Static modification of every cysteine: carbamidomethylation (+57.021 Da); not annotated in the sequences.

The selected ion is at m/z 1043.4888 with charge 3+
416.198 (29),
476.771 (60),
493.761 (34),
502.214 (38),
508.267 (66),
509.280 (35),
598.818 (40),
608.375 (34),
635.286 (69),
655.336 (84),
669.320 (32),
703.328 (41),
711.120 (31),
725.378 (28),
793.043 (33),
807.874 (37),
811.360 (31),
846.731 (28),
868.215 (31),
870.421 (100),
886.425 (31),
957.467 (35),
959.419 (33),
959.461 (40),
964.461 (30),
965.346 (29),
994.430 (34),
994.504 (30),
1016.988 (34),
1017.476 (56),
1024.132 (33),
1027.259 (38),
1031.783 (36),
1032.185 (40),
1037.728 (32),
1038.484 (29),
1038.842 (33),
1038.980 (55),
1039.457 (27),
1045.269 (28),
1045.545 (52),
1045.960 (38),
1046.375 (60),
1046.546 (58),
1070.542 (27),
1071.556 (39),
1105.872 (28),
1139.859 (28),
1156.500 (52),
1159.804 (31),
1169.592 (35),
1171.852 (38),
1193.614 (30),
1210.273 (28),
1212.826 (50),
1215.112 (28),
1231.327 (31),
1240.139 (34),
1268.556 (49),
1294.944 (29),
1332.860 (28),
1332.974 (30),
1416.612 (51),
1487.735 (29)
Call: [Carbamyl]-FSTFDRDQDLFVQNCAALSSGAFWFR (very weak, 30%) / other (moderate, 70%)
Observed mass: 3127.445 Da
Assignments: 508.267 [y3] | 655.336 [y4] | 807.874 [y14++] | 870.421 [y7] | 957.467 [y8] | 994.430 [b16++] | 1070.542 [y9] | 1268.556 [b10]

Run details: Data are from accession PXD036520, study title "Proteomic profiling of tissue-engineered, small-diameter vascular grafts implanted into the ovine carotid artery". Species: Ovis aries. The enzyme used for digestion was trypsin. The mass spectrometer used for acquisition was timsTOF Pro.